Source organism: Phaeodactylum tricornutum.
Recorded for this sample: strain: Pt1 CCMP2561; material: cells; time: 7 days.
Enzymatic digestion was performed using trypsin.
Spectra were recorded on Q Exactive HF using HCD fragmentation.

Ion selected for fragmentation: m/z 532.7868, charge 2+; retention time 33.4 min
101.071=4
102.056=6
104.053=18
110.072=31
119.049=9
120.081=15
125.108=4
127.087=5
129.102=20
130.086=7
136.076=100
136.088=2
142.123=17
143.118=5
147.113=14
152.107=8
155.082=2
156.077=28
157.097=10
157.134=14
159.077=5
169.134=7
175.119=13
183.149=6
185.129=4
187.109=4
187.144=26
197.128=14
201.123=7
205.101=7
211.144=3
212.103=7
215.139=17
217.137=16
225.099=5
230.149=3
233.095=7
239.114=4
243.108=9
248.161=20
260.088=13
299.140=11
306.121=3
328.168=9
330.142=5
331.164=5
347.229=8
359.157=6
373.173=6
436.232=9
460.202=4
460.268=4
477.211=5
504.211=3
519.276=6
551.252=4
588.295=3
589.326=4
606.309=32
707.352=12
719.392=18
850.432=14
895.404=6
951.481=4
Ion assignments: {"104.053": "imm(M)", "129.102": "y1-18", "130.086": "y1-17", "147.113": "y1", "187.144": "a2", "197.128": "b2-18", "215.139": "b2", "230.149": "y2-18", "248.161": "y2", "260.088": "int. SGD", "328.168": "b3-18", "347.229": "y3", "359.157": "int. SGDV", "373.173": "int. ISGD", "519.276": "y5", "588.295": "y6-18", "606.309": "y6", "719.392": "y7", "850.432": "y8", "951.481": "y9"}
Ranked matches:
1) LTMISGDVTK | 0.99
Modifications: none; Elemental formula: C45H81N11O16S; Monoisotopic mass: 1063.5583 Da; Precursor mass error: +0.7 ppm; Bonds covered: 8 of 9; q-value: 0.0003; Protein: NAD(P)-binding domain-containing protein (PHATRDRAFT_42659, B7FP35); Taxon: Phaeodactylum tricornutum; Observed mass: 1063.559 Da; Stretches of unproven order: G6-D7